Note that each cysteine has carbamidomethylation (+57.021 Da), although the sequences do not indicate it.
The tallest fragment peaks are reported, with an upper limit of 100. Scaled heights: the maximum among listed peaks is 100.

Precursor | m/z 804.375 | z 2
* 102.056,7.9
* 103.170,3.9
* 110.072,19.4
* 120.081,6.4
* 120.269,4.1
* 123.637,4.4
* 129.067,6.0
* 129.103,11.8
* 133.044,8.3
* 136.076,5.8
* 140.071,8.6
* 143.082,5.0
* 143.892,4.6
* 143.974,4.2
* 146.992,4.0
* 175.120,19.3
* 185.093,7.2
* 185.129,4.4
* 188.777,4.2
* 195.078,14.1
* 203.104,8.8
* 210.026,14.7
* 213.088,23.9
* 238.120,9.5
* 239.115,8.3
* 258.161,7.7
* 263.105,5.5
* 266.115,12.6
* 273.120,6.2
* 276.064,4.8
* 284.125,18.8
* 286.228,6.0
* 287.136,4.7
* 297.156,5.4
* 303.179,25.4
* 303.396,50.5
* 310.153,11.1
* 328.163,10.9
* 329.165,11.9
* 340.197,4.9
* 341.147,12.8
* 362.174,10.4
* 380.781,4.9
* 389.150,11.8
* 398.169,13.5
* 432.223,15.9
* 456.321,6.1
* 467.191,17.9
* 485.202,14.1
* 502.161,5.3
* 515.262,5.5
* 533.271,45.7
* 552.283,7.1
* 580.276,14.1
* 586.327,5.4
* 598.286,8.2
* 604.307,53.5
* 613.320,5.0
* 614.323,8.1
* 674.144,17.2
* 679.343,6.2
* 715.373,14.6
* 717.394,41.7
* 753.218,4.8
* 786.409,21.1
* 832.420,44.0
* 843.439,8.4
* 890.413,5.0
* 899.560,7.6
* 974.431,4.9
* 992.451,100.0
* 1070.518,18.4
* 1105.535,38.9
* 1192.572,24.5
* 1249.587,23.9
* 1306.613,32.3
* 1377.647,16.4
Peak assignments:
y1 +R: 175.120
y2 +Q: 303.179
y3 +E: 432.223
y4 +T: 533.271
y5 +A: 604.307
y6 +L: 717.394
y7 +D: 832.420
y8 +C: 992.451
y9 +L: 1105.535
y10 +S: 1192.572
y11 +G: 1249.587
y12 +G: 1306.613
y13 +A: 1377.647
y4-H2O: 515.262
b2-H2O: 213.088
b3-H2O: 284.125
b4-H2O: 341.147
b5-H2O: 398.169
b6-H2O: 485.202
b7-H2O: 598.286
a1: 102.056
a2: 203.104
internal AG: 129.067
internal LA: 185.129
internal AGGS: 273.120
internal CD: 276.064
internal TAGG: 287.136
internal LCD: 389.150
immonium C(cam): 133.044
Leading candidate: ETAGGSLCDLATEQR
Probability correct: 0.99
Modified residues: only the fixed ones
Theoretical neutral mass: 1606.7257 Da
Share of listed intensity explained: 58%
Backbone bonds with an ion: 13 of 14
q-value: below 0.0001
Protein: Alanine--tRNA ligase, mitochondrial (AlaRS-m, Q9VRJ1)
Location: 489-503
Species: Drosophila melanogaster

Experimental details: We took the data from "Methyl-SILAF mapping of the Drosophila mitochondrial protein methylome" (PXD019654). The sample was prepared from Drosophila melanogaster. Digestion of the proteins employed trypsin. The experiment used HCD for fragmentation.